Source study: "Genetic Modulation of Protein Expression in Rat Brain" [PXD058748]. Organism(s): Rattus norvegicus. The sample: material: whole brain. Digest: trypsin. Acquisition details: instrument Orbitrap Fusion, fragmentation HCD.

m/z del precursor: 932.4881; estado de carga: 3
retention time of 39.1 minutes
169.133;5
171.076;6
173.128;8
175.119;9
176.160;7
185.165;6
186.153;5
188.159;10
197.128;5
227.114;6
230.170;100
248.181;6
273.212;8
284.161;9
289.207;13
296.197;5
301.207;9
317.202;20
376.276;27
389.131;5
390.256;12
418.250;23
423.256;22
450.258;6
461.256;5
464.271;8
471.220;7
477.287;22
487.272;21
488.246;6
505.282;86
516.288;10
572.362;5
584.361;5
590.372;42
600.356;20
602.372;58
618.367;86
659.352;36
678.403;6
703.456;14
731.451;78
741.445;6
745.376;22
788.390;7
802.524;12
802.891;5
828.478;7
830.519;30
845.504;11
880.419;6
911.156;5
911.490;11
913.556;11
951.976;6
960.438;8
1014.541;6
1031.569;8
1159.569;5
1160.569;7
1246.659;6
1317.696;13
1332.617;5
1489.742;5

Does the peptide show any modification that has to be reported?
Yes, report a TMT 6/10/11-plex tag on the N-terminus, oxidation on M7 and a TMT 6/10/11-plex tag on K22.

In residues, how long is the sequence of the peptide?
A total of 22 residues.

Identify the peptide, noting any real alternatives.
(+229.16)-STSILVM(+15.99)LTDGDANTGESRPEK(+229.16), probability 0.99

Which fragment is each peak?
230.170 cleaved tag | 505.282 b3+ | 618.367 b4+ | 731.451 b5+ | 602.372 y3+ | 590.372 a4+ | 659.352 y10++ | 830.519 b6+ | 376.276 y1+ | 418.250 b2+ | 423.256 y5++ | 745.376 y12++ | 477.287 a3+ | 487.272 b3-H2O+ | 317.202 b1+ | 600.356 b4-H2O+ | 703.456 a5+ | 289.207 a1+ | 1317.696 y10+ | 802.524 a6+ | 390.256 a2+ | 911.490 p-CH4SO+++ isotope | 845.504 y5+ | 913.556 b7-CH4SO+ | 516.288 y7++ | 1031.569 y7+ | 828.478 y5-NH3+ | 741.445 y4-NH3+ | 1246.659 y9+ | 1014.541 y7-NH3+ | 802.891 y13++ | 1489.742 y12+ | 584.361 y3-H2O+ | 389.131 int. TDGD | 911.156 p-CH4SO+++

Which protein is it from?
Inter-alpha-trypsin inhibitor heavy chain H3 (Itih3, Q63416), residues 386 to 407.

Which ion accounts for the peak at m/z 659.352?
The peak at m/z 659.352 belongs to y10++, i.e. the last 10 residues (ANTGESRPEK), charge 2+.

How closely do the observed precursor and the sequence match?
Expected m/z 932.4881; deviation 0.0 ppm.